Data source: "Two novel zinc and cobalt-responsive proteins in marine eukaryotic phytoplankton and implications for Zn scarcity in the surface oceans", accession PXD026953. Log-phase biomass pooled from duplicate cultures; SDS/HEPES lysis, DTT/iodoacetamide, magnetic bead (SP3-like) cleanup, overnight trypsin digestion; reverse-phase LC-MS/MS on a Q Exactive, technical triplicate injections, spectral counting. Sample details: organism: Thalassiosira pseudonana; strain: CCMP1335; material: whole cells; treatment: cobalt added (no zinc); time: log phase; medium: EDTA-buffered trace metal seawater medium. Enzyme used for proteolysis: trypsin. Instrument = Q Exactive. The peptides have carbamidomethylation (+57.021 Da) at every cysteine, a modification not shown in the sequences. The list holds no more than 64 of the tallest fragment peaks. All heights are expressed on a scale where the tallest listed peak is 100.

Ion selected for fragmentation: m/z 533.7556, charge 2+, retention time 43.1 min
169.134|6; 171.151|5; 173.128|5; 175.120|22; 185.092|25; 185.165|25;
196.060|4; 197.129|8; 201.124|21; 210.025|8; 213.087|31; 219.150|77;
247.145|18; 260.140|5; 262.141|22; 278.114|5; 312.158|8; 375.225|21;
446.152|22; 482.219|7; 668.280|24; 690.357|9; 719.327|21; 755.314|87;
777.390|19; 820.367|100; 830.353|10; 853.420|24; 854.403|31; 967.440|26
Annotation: 219.150 a2, 247.145 b2, 262.141 y2, 375.225 y3, 446.152 internal-TNDD, 719.327 y6, 820.367 y7, 967.440 y8
Proposed peptide: VFTNDDLDK
How sure: high, 99%
Share of listed intensity explained: 44%
Bond coverage: 5 of 8
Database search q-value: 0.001
Precursor neutral mass: 1065.497 Da
Residues whose order the peaks leave open: N4-D6, D8-K9